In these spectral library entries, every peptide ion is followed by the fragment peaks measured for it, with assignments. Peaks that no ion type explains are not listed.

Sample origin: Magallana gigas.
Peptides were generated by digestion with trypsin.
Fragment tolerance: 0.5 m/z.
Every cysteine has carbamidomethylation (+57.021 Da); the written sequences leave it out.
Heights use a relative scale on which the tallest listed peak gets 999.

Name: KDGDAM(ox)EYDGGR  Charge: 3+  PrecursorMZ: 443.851
284.43 185 y5 2+
289.34 300 y3
308.93 83 b6-H2O 2+
317.88 396 b6 2+
373.42 89 b7-H2O 2+
382.48 471 b7 2+
404.33 999 y4
405.34 145 y4 isotope
454.92 103 b8-H2O 2+
457.86 72 y8 2+
463.89 412 b8 2+
487.29 201 b5
488.29 50 b5 isotope
512.41 93 b9-H2O 2+
521.34 447 b9 2+
567.30 417 y5
568.31 103 y5 isotope
601.44 62 y11 2+
634.30 124 b6
635.24 52 b6 isotope
696.33 278 y6
697.34 80 y6 isotope
763.35 213 b7
764.32 56 b7 isotope
Chance of being right: 0.99

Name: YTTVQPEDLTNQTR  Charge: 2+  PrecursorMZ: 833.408
348.23 56 b3-H2O
437.31 24 a4
447.26 102 b4-H2O
448.37 42 b4-H2O isotope
465.26 36 b4
518.27 46 y4
575.21 101 b5-H2O
593.34 148 b5
594.30 39 b5 isotope
619.37 60 y5
701.58 65 y12 2+
732.44 56 y6
733.44 18 y6 isotope
824.26 100 precursor-H2O 2+
847.53 37 y7
1055.51 20 y9-H2O
1056.62 24 y9-NH3
1073.53 999 y9
1074.53 563 y9 isotope
1183.60 19 y10-H2O
1184.59 57 y10-NH3
1185.51 38 y10-NH3 isotope
1201.62 254 y10
1202.57 149 y10 isotope
1300.65 23 y11
Chance of being right: 0.99